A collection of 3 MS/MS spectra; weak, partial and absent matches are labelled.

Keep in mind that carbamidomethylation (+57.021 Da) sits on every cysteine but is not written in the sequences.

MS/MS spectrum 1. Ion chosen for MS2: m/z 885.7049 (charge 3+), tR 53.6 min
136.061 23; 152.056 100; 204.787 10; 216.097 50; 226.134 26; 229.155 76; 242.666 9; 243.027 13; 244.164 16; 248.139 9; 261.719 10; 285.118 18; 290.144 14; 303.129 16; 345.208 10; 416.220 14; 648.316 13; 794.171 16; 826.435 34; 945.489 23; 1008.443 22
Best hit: unknown

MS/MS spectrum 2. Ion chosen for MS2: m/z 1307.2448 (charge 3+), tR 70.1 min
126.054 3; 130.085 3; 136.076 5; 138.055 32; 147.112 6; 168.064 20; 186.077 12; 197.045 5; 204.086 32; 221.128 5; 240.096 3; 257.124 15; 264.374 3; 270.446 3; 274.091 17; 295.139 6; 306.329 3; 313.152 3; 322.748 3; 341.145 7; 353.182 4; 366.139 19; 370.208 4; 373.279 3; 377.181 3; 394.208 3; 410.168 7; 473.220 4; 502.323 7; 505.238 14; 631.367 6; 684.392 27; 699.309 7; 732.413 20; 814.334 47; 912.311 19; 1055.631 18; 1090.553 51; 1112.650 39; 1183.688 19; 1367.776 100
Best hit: TFQQIQEEEDDDYPGSYS[+79.9663]PQDPSAGPLLTEELIK
Conf.: 60%
Alternatives: TFQQIQEEEDDDY[+79.9663]PGSYSPQDPSAGPLLTEELIK - 15%; TFQQIQEEEDDDYPGSY[+79.9663]SPQDPSAGPLLTEELIK - 10%; TFQQIQEEEDDDYPGS[+79.9663]YSPQDPSAGPLLTEELIK - 5%
Organism: Homo sapiens
Identified fragments for the leading candidate: 130.085: y1-NH3; 136.076: imm(Y); 147.112: y1; 221.128: a2; 257.124: internal QQ; 313.152: internal PSAG; 341.145: internal PQD; 370.208: internal QQI; 373.279: y3; 377.181: b3; 473.220: internal LTEE; 502.323: y4; 505.238: b4; 631.367: y5; 684.392: y13^2; 732.413: y6; 1055.631: y9; 1112.650: y10; 1183.688: y11; 1367.776: y13

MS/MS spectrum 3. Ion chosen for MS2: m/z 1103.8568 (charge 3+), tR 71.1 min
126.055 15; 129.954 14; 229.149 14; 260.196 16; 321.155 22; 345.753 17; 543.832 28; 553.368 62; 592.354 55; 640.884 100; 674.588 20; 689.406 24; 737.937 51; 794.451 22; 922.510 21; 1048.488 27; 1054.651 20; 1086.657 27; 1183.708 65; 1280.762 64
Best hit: YPLCSADAAVSTT[+79.9663]PPGS[+79.9663]PPPPPPLPEPPVLK
Conf.: 35%
Alternatives: YPLCSADAAVS[+79.9663]TT[+79.9663]PPGSPPPPPPLPEPPVLK - 10%; YPLCSADAAVST[+79.9663]T[+79.9663]PPGSPPPPPPLPEPPVLK - 10%; YPLCSADAAVS[+79.9663]TTPPGS[+79.9663]PPPPPPLPEPPVLK - 5%; another sequence or form - 40%
Identified fragments for the leading candidate: 260.196: y2; 543.832: y10^2; 553.368: y5; 592.354: y11^2; 640.884: y12^2; 689.406: y13^2; 737.937: y14^2; 1048.488: b10; 1086.657: y10; 1183.708: y11; 1280.762: y12

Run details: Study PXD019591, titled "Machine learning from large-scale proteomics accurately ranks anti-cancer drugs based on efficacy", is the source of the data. Material from Homo sapiens was analysed. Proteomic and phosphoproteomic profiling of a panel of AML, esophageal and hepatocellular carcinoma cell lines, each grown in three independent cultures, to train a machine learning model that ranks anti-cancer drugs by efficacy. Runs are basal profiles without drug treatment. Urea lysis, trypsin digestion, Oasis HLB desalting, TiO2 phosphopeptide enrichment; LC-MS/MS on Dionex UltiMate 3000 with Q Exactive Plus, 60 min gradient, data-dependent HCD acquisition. Proteins were proteolysed with trypsin. Tandem mass spectra were obtained on Q Exactive Plus.